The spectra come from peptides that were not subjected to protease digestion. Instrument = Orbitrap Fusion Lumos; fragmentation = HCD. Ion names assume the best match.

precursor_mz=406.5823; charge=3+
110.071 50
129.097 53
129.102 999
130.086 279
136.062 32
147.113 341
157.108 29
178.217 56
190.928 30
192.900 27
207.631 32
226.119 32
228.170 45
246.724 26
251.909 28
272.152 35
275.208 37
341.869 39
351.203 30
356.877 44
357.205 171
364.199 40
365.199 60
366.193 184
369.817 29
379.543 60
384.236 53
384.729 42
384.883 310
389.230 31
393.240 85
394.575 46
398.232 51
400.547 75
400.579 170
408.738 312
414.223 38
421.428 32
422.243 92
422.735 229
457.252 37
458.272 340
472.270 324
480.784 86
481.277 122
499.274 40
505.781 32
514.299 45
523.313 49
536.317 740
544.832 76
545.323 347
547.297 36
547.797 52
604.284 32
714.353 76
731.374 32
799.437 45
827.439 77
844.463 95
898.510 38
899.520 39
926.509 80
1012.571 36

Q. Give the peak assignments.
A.
129.102  y1-H2O
130.086  y1-NH3
147.113  y1
207.631  b3^2+
272.152  b4^2+
275.208  y2
366.193  b6^2+
400.579  precursor-H2O^3+
414.223  b7-NH3^2+
422.735  b7^2+
472.270  b8^2+
536.317  b9^2+
714.353  b6-NH3
731.374  b6
827.439  b7-NH3
844.463  b7
926.509  b8-NH3

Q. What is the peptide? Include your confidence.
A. RTRETSIVKK [99%]

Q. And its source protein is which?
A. Ras GTPase-activating protein 4 (RASA4, O43374), residues 165 to 174 (other genes whose proteins hold it: 1).

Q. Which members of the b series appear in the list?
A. b3, b4, b6, b7, b8 and b9.

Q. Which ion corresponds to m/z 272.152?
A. m/z 272.152, ion b4^2+, the first 4 residues (RTRE), charge 2+.

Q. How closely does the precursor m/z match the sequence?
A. Theoretical m/z 406.5823; mass error -0.1 ppm.